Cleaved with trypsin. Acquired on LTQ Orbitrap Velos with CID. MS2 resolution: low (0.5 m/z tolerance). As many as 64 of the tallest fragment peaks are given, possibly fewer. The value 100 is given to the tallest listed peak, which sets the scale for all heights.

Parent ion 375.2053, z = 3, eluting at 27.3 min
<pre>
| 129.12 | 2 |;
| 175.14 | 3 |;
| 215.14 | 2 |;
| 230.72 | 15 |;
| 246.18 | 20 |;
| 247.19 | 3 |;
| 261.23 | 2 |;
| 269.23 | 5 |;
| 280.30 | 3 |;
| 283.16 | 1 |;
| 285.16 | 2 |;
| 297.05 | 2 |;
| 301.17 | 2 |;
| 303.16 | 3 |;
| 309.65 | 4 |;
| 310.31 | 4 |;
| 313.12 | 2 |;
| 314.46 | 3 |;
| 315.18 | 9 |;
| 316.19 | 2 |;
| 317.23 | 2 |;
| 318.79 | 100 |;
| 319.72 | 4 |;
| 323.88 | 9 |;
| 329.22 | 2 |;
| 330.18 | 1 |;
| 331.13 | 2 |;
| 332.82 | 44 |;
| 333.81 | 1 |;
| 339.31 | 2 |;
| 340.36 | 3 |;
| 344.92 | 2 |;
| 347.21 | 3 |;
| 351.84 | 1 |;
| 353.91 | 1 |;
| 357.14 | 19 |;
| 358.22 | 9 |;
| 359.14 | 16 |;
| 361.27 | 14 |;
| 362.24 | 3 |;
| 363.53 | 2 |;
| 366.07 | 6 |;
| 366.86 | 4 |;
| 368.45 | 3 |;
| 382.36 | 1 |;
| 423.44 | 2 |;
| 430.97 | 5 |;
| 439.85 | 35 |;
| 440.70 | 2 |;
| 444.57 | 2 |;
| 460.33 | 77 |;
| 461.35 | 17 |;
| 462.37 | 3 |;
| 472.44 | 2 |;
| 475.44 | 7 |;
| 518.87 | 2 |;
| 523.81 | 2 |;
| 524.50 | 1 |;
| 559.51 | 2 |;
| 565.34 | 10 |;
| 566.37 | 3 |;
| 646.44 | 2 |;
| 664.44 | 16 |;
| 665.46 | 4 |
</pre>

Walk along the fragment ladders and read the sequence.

Given a precursor m/z of 375.2053 and a charge of 3+, the neutral mass equals 1122.594 Da.

y series read C-terminus first; origin at water plus a proton (19.018):
y2 246.18: +227.16 = a gap that may be A + R, or K/Q + V, or L/I + N (this step gives no order)
y3 361.27: +115.09 = D
y4 460.33: +99.06 = V
y5 559.51: +99.18 = V
Intact peptide (MH+) less the final y ion: 564.09 = a gap of unknown composition

b series | from N-terminus | start H+ (1.007):
b2 175.14: +174.13 = a gap that may be A + C, or S + S (this step gives no order)
b3 303.16: +128.02 = K/Q
b5 565.34: +262.18 = a gap that may be D + F, or D + M(+15.99), or M + M, or V + Y (this step gives no order)
b6 664.44: +99.10 = V

So far the sequence reads [174.13](K/Q)[262.18]VVD[227.16], with masses in place of the unread parts.

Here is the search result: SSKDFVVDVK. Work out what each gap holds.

SS weighs 174.064, for the gap of 174.13.
DF weighs 262.095, for the gap of 262.18.
VK weighs 227.163, for the gap of 227.16.
Total: 1122.592 Da calculated, 1122.594 Da from the precursor.

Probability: 0.99
What each peak is:
ion	m/z
b2	175.14
y4^2	230.72
y2	246.18
y5^2	280.30
b3	303.16
b6-H2O^2	323.88
b6^2	332.82
y3	361.27
y3 M+1	362.24
b8^2	439.85
y4	460.33
y4 M+1	461.35
y8^2	475.44
y9^2	518.87
y5	559.51
b5	565.34
b5 M+1	566.37
b6	664.44
b6 M+1	665.46